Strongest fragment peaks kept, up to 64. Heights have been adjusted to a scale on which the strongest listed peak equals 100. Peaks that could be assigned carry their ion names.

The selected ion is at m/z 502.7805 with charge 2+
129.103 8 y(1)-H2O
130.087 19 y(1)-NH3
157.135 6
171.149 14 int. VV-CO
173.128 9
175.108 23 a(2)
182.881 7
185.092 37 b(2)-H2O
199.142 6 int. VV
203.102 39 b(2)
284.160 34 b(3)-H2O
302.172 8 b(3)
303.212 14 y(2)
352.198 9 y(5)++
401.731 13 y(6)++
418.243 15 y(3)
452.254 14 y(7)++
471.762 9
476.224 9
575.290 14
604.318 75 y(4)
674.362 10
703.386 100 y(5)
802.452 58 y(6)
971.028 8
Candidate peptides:
1. TTVVWDRK	99%
Mods: none; Share of listed intensity explained: 87%; Cleavages seen: 6 of 7; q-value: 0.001; Source protein: Glycerol kinase (glpK, A0A4P9C9B7); Taxon: Eubacterium maltosivorans; Specificity: one end was not made by the enzyme; Order taken from the database: R7-K8

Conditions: The biological material was derived from Eubacterium maltosivorans. Cell pellets were sonicated, reduced (DTT), denatured (urea), alkylated (acrylamide), cleaned up by PAC on speedbeads, trypsin-digested overnight; peptides analysed by nanoLC-MS/MS on an Orbitrap Exploris 480. Experimental condition: material: cells; medium: basal medium with 2.5 g/L peptone and 2.5 g/L yeast extract; treatment: carnitine; dose: 20 mM; time: late exponential phase. Enzymatic digestion was performed using trypsin. Acquisition: HCD on Orbitrap Exploris 480.